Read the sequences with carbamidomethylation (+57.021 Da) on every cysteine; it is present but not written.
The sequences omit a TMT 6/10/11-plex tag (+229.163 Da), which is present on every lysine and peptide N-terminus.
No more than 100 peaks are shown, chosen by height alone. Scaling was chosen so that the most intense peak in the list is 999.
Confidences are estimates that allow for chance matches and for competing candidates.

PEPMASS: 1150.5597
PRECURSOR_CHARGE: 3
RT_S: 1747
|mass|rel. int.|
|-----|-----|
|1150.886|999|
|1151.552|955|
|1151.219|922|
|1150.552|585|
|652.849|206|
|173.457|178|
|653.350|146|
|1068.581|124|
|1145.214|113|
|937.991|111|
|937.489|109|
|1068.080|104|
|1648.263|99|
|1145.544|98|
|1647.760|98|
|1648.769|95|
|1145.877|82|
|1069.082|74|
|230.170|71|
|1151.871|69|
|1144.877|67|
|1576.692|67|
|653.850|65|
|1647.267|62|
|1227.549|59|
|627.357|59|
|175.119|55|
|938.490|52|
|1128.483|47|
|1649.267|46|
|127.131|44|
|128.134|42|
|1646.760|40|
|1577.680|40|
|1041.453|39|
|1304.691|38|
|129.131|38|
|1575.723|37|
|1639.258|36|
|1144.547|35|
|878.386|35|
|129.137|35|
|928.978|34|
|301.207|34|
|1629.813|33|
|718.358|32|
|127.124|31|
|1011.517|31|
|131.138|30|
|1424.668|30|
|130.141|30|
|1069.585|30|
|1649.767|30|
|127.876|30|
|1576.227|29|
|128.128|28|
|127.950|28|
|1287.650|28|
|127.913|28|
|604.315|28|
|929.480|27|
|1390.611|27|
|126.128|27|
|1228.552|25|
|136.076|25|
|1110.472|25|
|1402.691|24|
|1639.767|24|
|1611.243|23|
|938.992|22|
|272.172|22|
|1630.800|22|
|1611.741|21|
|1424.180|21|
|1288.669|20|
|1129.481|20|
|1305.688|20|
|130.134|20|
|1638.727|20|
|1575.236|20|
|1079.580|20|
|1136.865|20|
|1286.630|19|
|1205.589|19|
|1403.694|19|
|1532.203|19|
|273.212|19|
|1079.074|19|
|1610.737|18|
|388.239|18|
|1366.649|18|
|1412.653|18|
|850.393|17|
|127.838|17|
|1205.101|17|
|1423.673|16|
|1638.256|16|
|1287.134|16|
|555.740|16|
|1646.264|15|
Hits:
1) ASSENCYSVYADQVNIDYLMNRPQNLR | 90%
Molecular formula: C144[13C]4H230N41[15N]O49S2 | Mass error: +6.7 ppm | Intensity explained: 77% | Backbone bonds with an ion: 13 of 26 | Protein: A-kinase anchor protein 4 (AKAP4, Q5JQC9) | Precursor neutral mass: 3448.657 Da
Interpreted peaks:
126.128	reporter
127.124	reporter
127.131	reporter
128.128	reporter
128.134	reporter
129.131	reporter
129.137	reporter
130.134	reporter
130.141	reporter
131.138	reporter
136.076	immonium Y
175.119	y1+
230.170	intact tag
273.212	a1+
301.207	b1+
388.239	b2+
604.315	b4+
627.357	y5+
652.849	y10++
653.350	y10++ 13C
653.850	y10++ 13C2
718.358	b5+
850.393	a6+
878.386	b6+
928.978	y15-NH3++
929.480	y15-NH3++ 13C
937.489	y15++
937.991	y15++ 13C
938.490	y15++ 13C2
938.992	y15++ 13C3
1011.517	y8-NH3+
1041.453	b7+
1110.472	b8-H2O+
1128.483	b8+
1129.481	b8+ 13C
1144.547	precursor-H2O+++
1144.877	precursor-H2O+++ 13C
1145.214	precursor-H2O+++ 13C2
1145.544	precursor-H2O+++ 13C3
1150.552	precursor+++
1150.886	precursor+++ 13C
1151.219	precursor+++ 13C2
1151.552	precursor+++ 13C3
1205.101	y20++
1227.549	b9+
1228.552	b9+ 13C
1286.630	y21++
1287.134	y21++ 13C
1287.650	y10-NH3+
1304.691	y10+
1305.688	y10+ 13C
1366.649	y22++
1390.611	b10+
1402.691	y11-NH3+
1403.694	y11-NH3+ 13C
1423.673	y23++
1424.180	y23++ 13C
1575.236	y26++
1576.692	b12+
1629.813	y13-NH3+
1638.256	b26++

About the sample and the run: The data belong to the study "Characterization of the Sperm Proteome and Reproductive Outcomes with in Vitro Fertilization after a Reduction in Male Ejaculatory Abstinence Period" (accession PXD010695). The specimen is from Homo sapiens. Sample conditions: material: sperm from semen; clinical group: normal. Cleavage enzyme: trypsin. The measurements used Orbitrap Fusion as the mass spectrometer and HCD for fragmentation.